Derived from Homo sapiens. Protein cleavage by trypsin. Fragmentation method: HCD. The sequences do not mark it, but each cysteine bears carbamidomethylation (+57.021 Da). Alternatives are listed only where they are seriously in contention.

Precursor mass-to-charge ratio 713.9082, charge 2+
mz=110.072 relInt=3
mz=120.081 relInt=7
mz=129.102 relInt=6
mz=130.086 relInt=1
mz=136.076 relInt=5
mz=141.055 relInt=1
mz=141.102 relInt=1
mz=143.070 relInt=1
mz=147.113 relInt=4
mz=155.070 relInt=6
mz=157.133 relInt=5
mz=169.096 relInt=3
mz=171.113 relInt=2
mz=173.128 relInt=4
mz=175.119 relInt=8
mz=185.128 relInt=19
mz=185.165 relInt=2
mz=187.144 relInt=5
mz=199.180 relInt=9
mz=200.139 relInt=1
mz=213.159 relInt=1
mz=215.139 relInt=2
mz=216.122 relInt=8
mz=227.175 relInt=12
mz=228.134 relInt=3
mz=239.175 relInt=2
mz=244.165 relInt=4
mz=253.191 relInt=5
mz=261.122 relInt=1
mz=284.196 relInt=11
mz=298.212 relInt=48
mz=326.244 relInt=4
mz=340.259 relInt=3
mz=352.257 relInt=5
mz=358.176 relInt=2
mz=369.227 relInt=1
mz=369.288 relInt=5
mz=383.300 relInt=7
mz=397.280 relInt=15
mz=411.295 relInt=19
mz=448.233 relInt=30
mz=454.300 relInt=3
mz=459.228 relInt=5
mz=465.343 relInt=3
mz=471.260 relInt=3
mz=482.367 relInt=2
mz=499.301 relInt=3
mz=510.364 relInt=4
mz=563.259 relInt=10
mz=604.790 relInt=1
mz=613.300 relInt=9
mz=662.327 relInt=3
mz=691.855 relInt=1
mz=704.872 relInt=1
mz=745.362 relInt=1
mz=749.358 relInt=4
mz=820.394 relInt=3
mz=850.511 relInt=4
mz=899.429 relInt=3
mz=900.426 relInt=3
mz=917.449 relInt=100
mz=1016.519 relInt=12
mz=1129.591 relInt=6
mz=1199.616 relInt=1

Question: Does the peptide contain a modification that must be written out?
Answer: Yes. Mods: deamidation on N10.

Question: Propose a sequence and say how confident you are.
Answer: ALLLVPASVN(+0.98)CLR
Assignment confidence: secure

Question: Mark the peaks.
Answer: internal PA-CO (141.102); a2 (157.133); internal PA (169.096); y1 (175.119); b2 (185.128); internal LV-CO (185.165); internal LL-CO (199.180); internal LV (213.159); internal LL (227.175); b3 (298.212); internal LLV (326.244); internal LLL (340.259); a4 (383.300); b4 (411.295); y3 (448.233); y8²⁺ (459.228); a5 (482.367); b5 (510.364); y4 (563.259); y5 (662.327); y6 (749.358); y7 (820.394); y8-NH3 (900.426); y8 (917.449); y9 (1016.519); y10 (1129.591)

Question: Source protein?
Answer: Nucleoporin NUP188 (NUP188, Q5SRE5), residues 1142 to 1154.